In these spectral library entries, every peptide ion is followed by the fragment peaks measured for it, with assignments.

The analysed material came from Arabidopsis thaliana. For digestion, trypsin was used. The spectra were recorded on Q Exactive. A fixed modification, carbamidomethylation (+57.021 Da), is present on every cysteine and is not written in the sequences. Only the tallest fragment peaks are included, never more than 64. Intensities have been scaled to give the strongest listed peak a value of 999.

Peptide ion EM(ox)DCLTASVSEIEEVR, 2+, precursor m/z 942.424
120.08 = 243
129.10 = 165
130.09 = 41
136.08 = 165
147.11 = 112
169.13 = 43
175.12 = 230 = y_1
181.10 = 41
186.09 = 43
195.08 = 79
196.06 = 83
197.13 = 41 = int(LT-H2O)
199.18 = 41
215.14 = 79 = int(LT)
227.10 = 42
259.07 = 194 = b_2-H2O
263.14 = 625
274.19 = 134 = y_2
284.12 = 40
358.14 = 100
374.10 = 132 = b_3-H2O
391.13 = 216
403.23 = 76 = y_3
426.20 = 78
427.22 = 59
443.13 = 197
471.22 = 45
532.27 = 93 = y_4
534.13 = 96 = b_4-H2O
554.26 = 45
555.25 = 42
572.27 = 38
645.35 = 118 = y_5
708.37 = 79
714.29 = 88
730.26 = 91
739.36 = 41
753.34 = 128
756.39 = 703 = y_6-H2O
758.38 = 71
766.36 = 98
827.37 = 72
861.44 = 355 = y_7
867.40 = 39
960.51 = 199 = y_8
1030.48 = 43
1039.50 = 999
1047.54 = 578 = y_9
1118.57 = 449 = y_10
1152.58 = 121
1208.58 = 86
1219.62 = 607 = y_11
1295.63 = 220
1296.61 = 74
1312.61 = 185
1332.73 = 137
1333.70 = 73
1408.69 = 91
1413.65 = 167
1414.67 = 147
1415.65 = 79
1492.72 = 41 = y_13
1493.70 = 44
1607.75 = 111 = y_14
Confidence in the match: very high, 99%

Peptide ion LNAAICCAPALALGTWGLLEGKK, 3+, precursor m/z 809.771
120.08 = 429
129.10 = 232 = y_1-H2O
133.04 = 139 = C(cam) immonium
136.08 = 108
147.11 = 128 = y_1
159.09 = 154 = W immonium
169.10 = 144 = int(AP)
183.11 = 228
183.15 = 107
186.09 = 141 = int(NA)
211.11 = 178 = b_2-NH3
213.09 = 109
216.10 = 139
228.14 = 999 = b_2
254.15 = 142
257.13 = 262 = int(NAA)
274.12 = 143 = int(IC)
282.18 = 128 = int(PAL)
299.17 = 912 = b_3
301.10 = 248
321.07 = 183 = int(CC)
325.19 = 344
326.17 = 111
332.23 = 168 = y_3
342.21 = 112 = a_4
353.18 = 188
353.23 = 162
370.21 = 453 = b_4
392.11 = 468 = int(CCA)
397.21 = 120
461.27 = 170 = y_4
483.30 = 114 = b_5
543.33 = 124
560.20 = 116
574.36 = 191 = y_5
643.32 = 106 = b_6
673.28 = 157
744.32 = 139
744.46 = 378 = y_7
777.46 = 298 = y_15 2+
812.98 = 129 = y_16 2+
813.47 = 117
857.39 = 143
874.40 = 105 = b_8
878.46 = 617
892.53 = 122
893.52 = 166
930.55 = 302 = y_8
973.01 = 158 = y_18 2+
973.52 = 230 = y_18 2+ isotope
1031.60 = 212 = y_9
1032.58 = 112
1042.50 = 134
1043.49 = 110
1088.62 = 884 = y_10
1102.47 = 113
1201.70 = 509 = y_11
1203.69 = 116
1272.74 = 532 = y_12
1385.82 = 176 = y_13
1386.80 = 106
1402.83 = 171
1553.92 = 754 = y_15
1624.95 = 152 = y_16
Confidence in the match: very high, 99%

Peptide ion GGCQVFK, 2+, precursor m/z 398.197
120.08 = 442 = F immonium
127.05 = 56
129.07 = 77
129.10 = 999 = y_1-H2O
130.09 = 728 = y_1-NH3
132.08 = 126
133.04 = 411 = C(cam) immonium
136.08 = 303
141.10 = 52
143.12 = 85
147.11 = 958 = y_1
158.09 = 73
169.10 = 78
171.11 = 69
172.07 = 87
175.09 = 51
175.12 = 231
178.07 = 101
183.12 = 80
186.12 = 71
197.13 = 116
198.09 = 54
200.14 = 83
201.03 = 74
201.12 = 60
204.14 = 121
212.10 = 82
218.06 = 108
228.14 = 67
234.15 = 124
240.10 = 55
243.15 = 75
251.15 = 63
272.07 = 69
275.08 = 188 = b_3
276.17 = 122 = y_2-H2O
278.15 = 62
289.10 = 348
292.11 = 55
294.18 = 788 = y_2
295.11 = 61
332.66 = 77 = y_5-NH3 2+
341.17 = 103 = y_5 2+
346.12 = 58 = int(GCQ)
351.21 = 51
352.20 = 51
369.23 = 257
388.17 = 218 = int(CQV)
389.13 = 273
389.72 = 84
393.25 = 241 = y_3
403.14 = 51 = b_4
407.27 = 57
503.30 = 117 = y_4-H2O
504.29 = 395 = y_4-NH3
521.31 = 209 = y_4
522.26 = 121
523.27 = 361
539.34 = 127
555.29 = 55
594.30 = 52
595.30 = 79
619.33 = 65
681.34 = 253 = y_5
Confidence in the match: very high, 99%

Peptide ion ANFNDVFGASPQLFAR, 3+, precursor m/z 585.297
120.08 = 677 = F immonium
129.07 = 40 = int(GA)
136.08 = 55
141.07 = 93
147.11 = 36
157.10 = 39 = int(SP-CO)
158.09 = 58 = a_2
169.06 = 78 = b_2-NH3
175.12 = 193 = y_1
185.09 = 40 = int(SP)
186.09 = 196 = b_2
198.12 = 45 = int(PQ-CO)
205.10 = 79 = int(FG)
216.10 = 39 = int(GAS)
219.15 = 37
226.12 = 224 = int(PQ)
229.13 = 32 = y_2-NH3
230.08 = 64 = int(ND)
234.12 = 42 = int(NF-CO)
246.16 = 89 = y_2
262.12 = 90 = int(NF)
276.14 = 43 = int(FGA)
288.14 = 36
308.68 = 43
323.20 = 61
329.15 = 68 = int(NDV)
333.16 = 44 = b_3
339.20 = 78 = int(PQL)
342.18 = 46
355.23 = 43
357.70 = 106 = y_6-NH3 2+
366.22 = 387 = y_6 2+
377.15 = 137 = int(FND)
385.15 = 34
393.23 = 230 = y_3
431.20 = 47
476.22 = 34 = int(FNDV)
491.19 = 44 = int(NFND)
506.31 = 452 = y_4
528.18 = 42
545.20 = 68 = b_5-NH3
549.37 = 51
556.32 = 60
562.23 = 85 = b_5
567.38 = 113
572.36 = 46
599.25 = 51
617.35 = 121 = y_5-NH3
618.34 = 41
634.37 = 341 = y_5
644.27 = 73 = b_6-NH3
661.29 = 92 = b_6
714.40 = 59 = y_6-NH3
731.42 = 999 = y_6
818.46 = 271 = y_7
845.48 = 46
848.36 = 50 = b_8-NH3
865.38 = 42
889.49 = 84 = y_8
928.51 = 72 = y_9-H2O
946.52 = 280 = y_9
1075.57 = 73 = y_10-H2O
1076.56 = 33 = y_10-NH3
1093.59 = 157 = y_10
Confidence in the match: very high, 99%

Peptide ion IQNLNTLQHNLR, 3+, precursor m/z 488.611
120.08 = 305
129.10 = 80
131.12 = 104
136.08 = 25
144.46 = 21
147.11 = 21
158.09 = 22 = y_1-NH3
175.12 = 144 = y_1
176.11 = 22
191.12 = 35
200.14 = 101
201.12 = 28
216.10 = 29
219.11 = 23
221.13 = 594
225.10 = 23
225.12 = 35 = b_2-NH3
228.13 = 81
242.15 = 78 = b_2
249.12 = 152
272.17 = 999
311.17 = 28
356.20 = 31 = b_3
378.17 = 25
402.25 = 86 = y_3
444.91 = 30
527.98 = 22
539.31 = 168 = y_4
554.81 = 25
560.31 = 26
601.33 = 112
611.84 = 27 = y_10 2+
658.84 = 23
667.37 = 267 = y_5
712.37 = 31
730.38 = 223
780.45 = 102 = y_6
881.50 = 94 = y_7
978.52 = 29 = y_8-NH3
995.54 = 135 = y_8
Confidence in the match: very high, 99%